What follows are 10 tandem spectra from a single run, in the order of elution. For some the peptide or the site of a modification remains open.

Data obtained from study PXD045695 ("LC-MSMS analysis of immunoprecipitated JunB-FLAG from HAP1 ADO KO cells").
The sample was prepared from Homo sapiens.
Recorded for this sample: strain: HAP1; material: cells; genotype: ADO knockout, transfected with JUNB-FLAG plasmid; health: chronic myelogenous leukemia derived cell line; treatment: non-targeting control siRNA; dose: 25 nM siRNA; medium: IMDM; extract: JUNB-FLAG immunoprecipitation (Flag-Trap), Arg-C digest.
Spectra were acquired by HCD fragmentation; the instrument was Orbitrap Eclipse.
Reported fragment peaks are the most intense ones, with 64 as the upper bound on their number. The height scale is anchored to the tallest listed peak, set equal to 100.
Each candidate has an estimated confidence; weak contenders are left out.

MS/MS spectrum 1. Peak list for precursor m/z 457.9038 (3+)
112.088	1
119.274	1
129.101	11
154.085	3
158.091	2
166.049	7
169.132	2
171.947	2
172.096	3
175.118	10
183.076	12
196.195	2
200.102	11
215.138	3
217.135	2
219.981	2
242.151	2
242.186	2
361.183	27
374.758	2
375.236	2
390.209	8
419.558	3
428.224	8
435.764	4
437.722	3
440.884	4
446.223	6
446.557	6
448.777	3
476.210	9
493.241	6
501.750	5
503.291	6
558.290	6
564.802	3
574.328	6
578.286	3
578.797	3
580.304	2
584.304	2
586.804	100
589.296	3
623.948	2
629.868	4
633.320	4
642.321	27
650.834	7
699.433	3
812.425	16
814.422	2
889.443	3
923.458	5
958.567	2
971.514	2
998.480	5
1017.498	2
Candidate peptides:
  AQGLQRELDGER | confident, 99%
PTMs: none; Formula: C55H94N20O21; Monoisotopic mass: 1370.6902 Da; Precursor mass error: -0.5 ppm; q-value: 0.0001; Species: Homo sapiens
Annotated peaks:
- imm R-NH3, 112.088
- y1-NH3, 158.091
- y1, 175.118
- b2-NH3, 183.076
- b2, 200.102
- int. LQ, 242.151
- y3, 361.183
- y7++, 437.722
- y4, 476.210
- y8-NH3++, 493.241
- y8++, 501.750
- y9++, 558.290
- y10-NH3++, 578.286
- y10++, 586.804
- y5, 589.296
- y11-NH3++, 642.321
- y11++, 650.834

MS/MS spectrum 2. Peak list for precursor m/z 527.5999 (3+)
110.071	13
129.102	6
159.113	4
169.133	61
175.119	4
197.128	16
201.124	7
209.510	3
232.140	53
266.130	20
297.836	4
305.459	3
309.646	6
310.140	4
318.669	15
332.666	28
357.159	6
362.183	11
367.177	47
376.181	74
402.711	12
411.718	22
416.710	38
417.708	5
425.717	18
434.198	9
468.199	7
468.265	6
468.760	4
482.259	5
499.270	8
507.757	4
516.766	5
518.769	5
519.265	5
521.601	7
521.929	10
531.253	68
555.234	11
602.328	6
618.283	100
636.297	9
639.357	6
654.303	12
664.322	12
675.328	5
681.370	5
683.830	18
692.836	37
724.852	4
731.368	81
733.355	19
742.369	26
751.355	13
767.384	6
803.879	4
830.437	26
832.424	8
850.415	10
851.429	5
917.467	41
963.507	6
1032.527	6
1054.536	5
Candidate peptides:
  PVC(+57.02)GLHSVISPSDGR | probable, 90%
PTMs: carbamidomethylation on C3; Formula: C66H109N21O22S; Monoisotopic mass: 1579.7777 Da; Precursor mass error: +0.1 ppm
Annotated peaks:
- imm H, 110.071
- a2, 169.133
- y1, 175.119
- b2, 197.128
- int. IS, 201.124
- y2, 232.140
- y5++, 266.130
- y6++, 309.646
- b6++, 332.666
- b3, 357.159
- b7-H2O++, 367.177
- b7++, 376.181
- b8-H2O++, 416.710
- b8++, 425.717
- y4, 434.198
- int. C(+57.02)GLH, 468.199
- b9++, 482.259
- b10-H2O++, 516.766
- precursor-H2O+++, 521.601
- precursor-NH3+++, 521.929
- y5, 531.253
- y6, 618.283
- b6, 664.322
- b13++, 675.328
- y13-H2O++, 683.830
- y13++, 692.836
- y7, 731.368
- y14++, 742.369
- b7, 751.355
- y8, 830.437
- y9, 917.467
- b9, 963.507
- b10-H2O, 1032.527
- y10, 1054.536

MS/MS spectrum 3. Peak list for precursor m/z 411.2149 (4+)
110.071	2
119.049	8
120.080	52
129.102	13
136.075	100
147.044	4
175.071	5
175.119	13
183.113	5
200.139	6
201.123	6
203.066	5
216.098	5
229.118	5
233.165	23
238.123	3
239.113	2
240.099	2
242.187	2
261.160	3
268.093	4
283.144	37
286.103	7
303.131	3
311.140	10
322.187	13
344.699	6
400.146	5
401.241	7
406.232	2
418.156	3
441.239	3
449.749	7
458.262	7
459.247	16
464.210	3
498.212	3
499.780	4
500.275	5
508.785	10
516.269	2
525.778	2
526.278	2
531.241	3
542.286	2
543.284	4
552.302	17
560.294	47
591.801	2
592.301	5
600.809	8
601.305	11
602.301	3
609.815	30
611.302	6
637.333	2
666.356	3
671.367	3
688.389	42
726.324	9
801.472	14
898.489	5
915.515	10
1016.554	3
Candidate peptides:
  YFIDSTNLKTHFR | confident, 99%
PTMs: none; Formula: C76H112N20O21; Monoisotopic mass: 1640.8311 Da; Precursor mass error: -0.4 ppm; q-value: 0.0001; Species: Homo sapiens
Annotated peaks:
- imm H, 110.071
- imm F, 120.080
- imm Y, 136.075
- int. DS-CO, 175.071
- y1, 175.119
- int. ID-CO, 201.123
- int. DS, 203.066
- int. TN, 216.098
- int. ID, 229.118
- int. FI-CO, 233.165
- int. TH, 239.113
- int. LK, 242.187
- int. FI, 261.160
- a2, 283.144
- int. STN, 303.131
- b2, 311.140
- y2, 322.187
- y5++, 344.699
- y6++, 401.241
- int. DSTN, 418.156
- y3-H2O, 441.239
- y7-NH3++, 449.749
- y7++, 458.262
- y3, 459.247
- y8-H2O++, 499.780
- y8-NH3++, 500.275
- y8++, 508.785
- y4-H2O, 542.286
- y9++, 552.302
- y4, 560.294
- b10++, 592.301
- y10-H2O++, 600.809
- y10-NH3++, 601.305
- y10++, 609.815
- y11++, 666.356
- y5-NH3, 671.367
- y5, 688.389
- y6, 801.472
- y7-NH3, 898.489
- y7, 915.515
- y8, 1016.554

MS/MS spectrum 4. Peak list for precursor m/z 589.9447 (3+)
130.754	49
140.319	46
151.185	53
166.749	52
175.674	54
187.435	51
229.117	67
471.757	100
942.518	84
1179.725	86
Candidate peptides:
  LDEDSEHPPMILRTD | possible, 60%
Annotated peaks:
- b2, 229.117
- y8++, 471.757
- y8, 942.518

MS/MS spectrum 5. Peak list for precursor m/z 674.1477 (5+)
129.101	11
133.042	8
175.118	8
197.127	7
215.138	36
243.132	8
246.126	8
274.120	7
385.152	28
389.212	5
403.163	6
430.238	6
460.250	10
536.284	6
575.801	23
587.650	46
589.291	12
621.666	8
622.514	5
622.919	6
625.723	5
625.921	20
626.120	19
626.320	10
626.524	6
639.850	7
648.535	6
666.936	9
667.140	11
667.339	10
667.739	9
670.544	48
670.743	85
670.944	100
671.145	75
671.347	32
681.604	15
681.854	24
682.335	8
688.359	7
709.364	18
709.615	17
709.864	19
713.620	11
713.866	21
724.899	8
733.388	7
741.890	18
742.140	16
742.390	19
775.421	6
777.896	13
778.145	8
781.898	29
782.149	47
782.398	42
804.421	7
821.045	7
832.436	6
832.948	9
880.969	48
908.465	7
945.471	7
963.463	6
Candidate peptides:
  EIC(+57.02)LQSQSKDKSTTPGGTGIKPFLERFGER | probable, 90%
PTMs: carbamidomethylation on C3; Formula: C145H236N42O48S; Monoisotopic mass: 3365.7038 Da; Precursor mass error: -0.5 ppm; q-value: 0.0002; Species: Homo sapiens
Annotated peaks:
- imm C(cam), 133.042
- y1, 175.118
- a2, 215.138
- b2, 243.132
- b3-H2O, 385.152
- b3, 403.163
- y14+++, 536.284
- y9++, 575.801
- y16+++, 587.650
- y10++, 639.850
- precursor-H2O^5, 670.544
- precursor-NH3^5, 670.743
- precursor-NH3^5 isotope, 670.944
- precursor-NH3^5 2nd isotope, 671.145
- precursor-NH3^5 3rd isotope, 671.347
- y12++, 724.899
- y13++, 775.421
- y15++, 832.436
- y16++, 880.969
- y25+++, 908.465

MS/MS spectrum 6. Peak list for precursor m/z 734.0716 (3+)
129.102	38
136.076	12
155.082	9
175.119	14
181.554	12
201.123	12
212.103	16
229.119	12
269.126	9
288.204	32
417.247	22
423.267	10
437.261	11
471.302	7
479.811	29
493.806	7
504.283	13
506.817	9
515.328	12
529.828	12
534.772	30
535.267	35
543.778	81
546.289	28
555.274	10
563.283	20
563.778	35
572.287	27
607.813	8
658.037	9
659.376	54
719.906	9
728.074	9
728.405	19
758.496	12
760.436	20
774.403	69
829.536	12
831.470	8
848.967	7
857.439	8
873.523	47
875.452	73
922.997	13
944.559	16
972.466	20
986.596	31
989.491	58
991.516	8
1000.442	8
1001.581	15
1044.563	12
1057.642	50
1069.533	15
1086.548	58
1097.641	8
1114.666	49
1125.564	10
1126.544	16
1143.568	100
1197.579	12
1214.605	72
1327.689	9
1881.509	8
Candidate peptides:
  LDKFKQLLAGPNTDLEELR | confident, 99%
PTMs: none; Formula: C98H162N26O31; Monoisotopic mass: 2199.1899 Da; Precursor mass error: +1.4 ppm; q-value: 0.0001; Species: Homo sapiens
Annotated peaks:
- int. GP, 155.082
- y1, 175.119
- a2, 201.123
- int. PN, 212.103
- b2, 229.119
- int. GPN, 269.126
- y2, 288.204
- y3, 417.247
- b7++, 437.261
- b8++, 493.806
- b4, 504.283
- y9-H2O++, 534.772
- y9-NH3++, 535.267
- y9++, 543.778
- y4, 546.289
- y10-H2O++, 563.283
- y10-NH3++, 563.778
- y10++, 572.287
- y17+++, 658.037
- y5, 659.376
- precursor-H2O+++, 728.074
- precursor-H2O+++ isotope, 728.405
- b6, 760.436
- y6, 774.403
- y15++, 848.967
- y7-H2O, 857.439
- b7, 873.523
- y7, 875.452
- y8-NH3, 972.466
- y8, 989.491
- b9, 1057.642
- y9, 1086.548
- b10-NH3, 1097.641
- b10, 1114.666
- y10-H2O, 1125.564
- y10-NH3, 1126.544
- y10, 1143.568
- y11-NH3, 1197.579
- y11, 1214.605
- y12, 1327.689

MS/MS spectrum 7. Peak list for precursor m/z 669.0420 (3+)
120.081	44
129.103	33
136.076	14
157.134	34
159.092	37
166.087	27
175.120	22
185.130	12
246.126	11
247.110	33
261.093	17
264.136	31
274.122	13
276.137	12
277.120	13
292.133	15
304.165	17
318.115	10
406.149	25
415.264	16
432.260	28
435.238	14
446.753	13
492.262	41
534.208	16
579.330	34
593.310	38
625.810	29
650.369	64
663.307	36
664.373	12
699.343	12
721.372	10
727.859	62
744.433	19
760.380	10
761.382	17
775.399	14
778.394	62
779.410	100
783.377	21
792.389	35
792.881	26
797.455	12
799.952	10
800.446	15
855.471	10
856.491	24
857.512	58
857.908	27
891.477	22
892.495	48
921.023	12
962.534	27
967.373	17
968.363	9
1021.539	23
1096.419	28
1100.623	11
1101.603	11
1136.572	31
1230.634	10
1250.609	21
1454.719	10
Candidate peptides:
  LKKSADTLWGIQKELQF | confident, 99%
PTMs: none; Formula: C93H149N23O26; Monoisotopic mass: 2004.1044 Da; Precursor mass error: -0.1 ppm; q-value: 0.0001; Species: Homo sapiens
Annotated peaks:
- imm F, 120.081
- imm W, 159.092
- y1, 166.087
- y2-H2O, 276.137
- y2-NH3, 277.120
- y5, 664.373
- b7, 744.433
- y6-NH3, 775.399
- b14++, 799.952
- b15++, 856.491
- b8, 857.512
- y8, 962.534
- b10, 1100.623
Looks chimeric with: QYMEGFNDELEAFKER/3 at m/z 669.30, with y1 175.120, b2 292.133, y2 304.165, y3 432.260, y4 579.330, y5 650.369, y6 779.410, y7 892.495, y8 1021.539, y9 1136.572, y10 1250.609

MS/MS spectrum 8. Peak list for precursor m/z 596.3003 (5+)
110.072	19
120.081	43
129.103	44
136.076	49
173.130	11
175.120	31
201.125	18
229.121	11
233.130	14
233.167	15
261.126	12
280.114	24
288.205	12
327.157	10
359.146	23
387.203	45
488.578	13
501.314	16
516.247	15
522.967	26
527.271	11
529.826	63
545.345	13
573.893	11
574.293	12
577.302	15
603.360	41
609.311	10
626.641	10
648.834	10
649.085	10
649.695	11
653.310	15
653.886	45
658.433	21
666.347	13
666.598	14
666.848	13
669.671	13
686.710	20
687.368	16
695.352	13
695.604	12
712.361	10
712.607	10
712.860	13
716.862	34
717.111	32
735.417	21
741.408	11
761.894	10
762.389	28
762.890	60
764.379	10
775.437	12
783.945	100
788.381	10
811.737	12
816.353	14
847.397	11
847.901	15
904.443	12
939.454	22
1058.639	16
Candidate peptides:
  LSDTKAAGEVKALDDFYKMLQHEPDR | confident, 99%
PTMs: none; Formula: C130H205N35O43S; Monoisotopic mass: 2976.4651 Da; Precursor mass error: -0.0 ppm; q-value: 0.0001; Species: Homo sapiens
Annotated peaks:
- imm H, 110.072
- imm F, 120.081
- imm Y, 136.076
- a2, 173.130
- y1, 175.120
- b2, 201.125
- y6+++, 261.126
- y5++, 327.157
- y3, 387.203
- y11+++, 488.578
- y4, 516.247
- y9++, 577.302
- y15+++, 626.641
- y5, 653.310
- b7, 687.368
- b19+++, 695.352
- y19+++, 764.379
- y21+++, 811.737
- y13++, 847.397
- y13++ isotope, 847.901
- b17-NH3++, 904.443
- y15++, 939.454

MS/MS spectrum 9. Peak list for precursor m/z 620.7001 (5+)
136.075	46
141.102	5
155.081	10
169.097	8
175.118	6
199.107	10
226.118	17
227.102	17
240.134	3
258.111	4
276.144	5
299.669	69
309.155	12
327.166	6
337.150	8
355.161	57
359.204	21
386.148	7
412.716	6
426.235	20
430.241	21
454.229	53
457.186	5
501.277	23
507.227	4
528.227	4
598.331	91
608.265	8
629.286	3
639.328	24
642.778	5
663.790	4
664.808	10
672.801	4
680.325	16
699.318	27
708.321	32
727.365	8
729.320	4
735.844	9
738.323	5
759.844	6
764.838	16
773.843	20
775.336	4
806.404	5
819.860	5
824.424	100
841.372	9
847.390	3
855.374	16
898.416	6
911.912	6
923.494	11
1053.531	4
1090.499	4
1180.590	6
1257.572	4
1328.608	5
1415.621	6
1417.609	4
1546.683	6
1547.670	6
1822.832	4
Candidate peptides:
  APC(+57.02)QAGDLRDMISMYLPGAEVPEPAAPSR | confident, 99%
PTMs: carbamidomethylation on C3; Formula: C132H211N37O43S3; Monoisotopic mass: 3098.4624 Da; Precursor mass error: +0.6 ppm; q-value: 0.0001; Species: Homo sapiens
Annotated peaks:
- imm Y, 136.075
- a2, 141.102
- int. PG, 155.081
- b2, 169.097
- y1, 175.118
- int. PE-CO, 199.107
- int. PGA, 226.118
- int. PE, 227.102
- int. PAA, 240.134
- y6++, 299.669
- int. AAPS, 327.166
- int. PGAE, 355.161
- y3, 359.204
- int. PC(+57.02)Q, 386.148
- y8++, 412.716
- y4, 430.241
- int. PGAEV, 454.229
- b4, 457.186
- y5, 501.277
- b5, 528.227
- y6, 598.331
- b11++, 608.265
- y13++, 639.328
- b12++, 664.808
- b13-H2O++, 699.318
- b13++, 708.321
- b14-H2O++, 764.838
- b14++, 773.843
- y8, 824.424
- b15++, 855.374
- b16++, 911.912
- y9, 923.494
- y12, 1180.590
- b12, 1328.608
- b14, 1546.683
- b16, 1822.832

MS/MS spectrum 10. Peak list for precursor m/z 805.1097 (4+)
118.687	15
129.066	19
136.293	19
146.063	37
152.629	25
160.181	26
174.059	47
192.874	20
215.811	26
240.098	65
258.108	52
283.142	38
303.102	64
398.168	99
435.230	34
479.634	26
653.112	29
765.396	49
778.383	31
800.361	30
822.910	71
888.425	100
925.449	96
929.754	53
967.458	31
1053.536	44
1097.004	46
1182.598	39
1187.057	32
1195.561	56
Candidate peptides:
  (+42.01)-MEQPGQDPTSDDVMDSFLEKFQSQPYR | probable, 90%
PTMs: acetylation on the N-terminus; Formula: C138H205N35O50S2; Monoisotopic mass: 3216.4016 Da; Precursor mass error: +2.5 ppm; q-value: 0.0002; Species: Homo sapiens
Annotated peaks:
- a1, 146.063
- b1, 174.059
- int. EQ-H2O, 240.098
- int. EQ, 258.108
- int. QPG, 283.142
- b2, 303.102
- int. PGQD, 398.168
- y3, 435.230
- y12++, 765.396
- y6, 778.383
- y13++, 822.910
- y14++, 888.425
- y7, 925.449
- y24+++, 929.754
- y8, 1053.536
- y9, 1182.598
- y20-NH3++, 1187.057
- y20++, 1195.561